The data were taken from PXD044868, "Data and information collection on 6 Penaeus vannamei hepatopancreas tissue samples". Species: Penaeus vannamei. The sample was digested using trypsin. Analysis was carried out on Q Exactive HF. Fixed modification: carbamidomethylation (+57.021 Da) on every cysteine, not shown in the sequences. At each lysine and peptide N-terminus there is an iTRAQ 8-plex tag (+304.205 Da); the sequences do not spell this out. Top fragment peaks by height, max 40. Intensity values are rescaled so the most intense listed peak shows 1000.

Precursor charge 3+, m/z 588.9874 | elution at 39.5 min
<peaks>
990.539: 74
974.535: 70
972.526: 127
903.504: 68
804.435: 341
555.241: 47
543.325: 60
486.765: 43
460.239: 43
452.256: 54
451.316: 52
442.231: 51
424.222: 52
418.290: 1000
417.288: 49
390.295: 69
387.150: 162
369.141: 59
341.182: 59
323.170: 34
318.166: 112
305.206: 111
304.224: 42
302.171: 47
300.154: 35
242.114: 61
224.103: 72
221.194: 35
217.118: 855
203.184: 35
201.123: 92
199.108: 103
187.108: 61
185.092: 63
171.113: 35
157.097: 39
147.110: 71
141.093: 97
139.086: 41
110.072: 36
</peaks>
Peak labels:
VG internal 157.097
PS internal 185.092
VS internal 187.108
y2-H2O 199.108
TV internal 201.123
y2 217.118
y3-H2O 300.154
TTV internal 302.171
y3 318.166
PSSD internal 387.150
a1 390.295
b1 418.290
b5 804.435
b6 903.504
b7-H2O 972.526
b7 990.539
Match: LPSSDVSVGTTVTPT, fairly high
Modifications: only the fixed ones
Chemical formula: C69[13C]7H129N18[15N]O28
Theoretical neutral mass: 1763.9460 Da
Precursor error: -3.2 ppm
Bond coverage: 6 of 14
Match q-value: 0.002
Precursor neutral mass: 1763.940 Da
Specificity: one end was not made by the enzyme